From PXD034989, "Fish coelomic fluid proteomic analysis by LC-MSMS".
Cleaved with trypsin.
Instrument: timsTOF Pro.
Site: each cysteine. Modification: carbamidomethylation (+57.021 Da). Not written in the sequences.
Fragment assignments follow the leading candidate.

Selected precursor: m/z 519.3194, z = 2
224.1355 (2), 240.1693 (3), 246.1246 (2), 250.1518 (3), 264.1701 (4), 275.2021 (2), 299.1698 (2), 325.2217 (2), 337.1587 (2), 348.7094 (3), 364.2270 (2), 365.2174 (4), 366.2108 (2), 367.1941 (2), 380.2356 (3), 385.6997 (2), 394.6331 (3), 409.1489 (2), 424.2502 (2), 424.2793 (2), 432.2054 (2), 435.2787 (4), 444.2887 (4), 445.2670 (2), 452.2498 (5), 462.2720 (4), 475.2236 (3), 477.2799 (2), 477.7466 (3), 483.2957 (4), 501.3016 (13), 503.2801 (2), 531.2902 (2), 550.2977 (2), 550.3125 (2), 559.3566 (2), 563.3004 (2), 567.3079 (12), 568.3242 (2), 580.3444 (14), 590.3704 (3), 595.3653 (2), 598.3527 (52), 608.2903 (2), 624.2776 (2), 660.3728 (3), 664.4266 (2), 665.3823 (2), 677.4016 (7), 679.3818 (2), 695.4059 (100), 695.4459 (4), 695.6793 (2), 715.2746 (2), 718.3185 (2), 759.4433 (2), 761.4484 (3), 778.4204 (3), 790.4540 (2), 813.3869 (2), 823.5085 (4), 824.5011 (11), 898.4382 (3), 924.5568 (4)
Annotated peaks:
444.29  y4
501.30  y5
598.35  y6
695.41  y7
823.51  y8
924.56  y9
483.30  y5-18
580.34  y6-18
677.40  y7-18
325.22  b3-18
365.22  PGPL internal
452.25  PGPLS internal
462.27  PPGPL internal
Call: LTKPPGPLSK
Confidence in the match: very strong
Theoretical neutral mass: 1036.6281 Da | Mass error: -3.7 ppm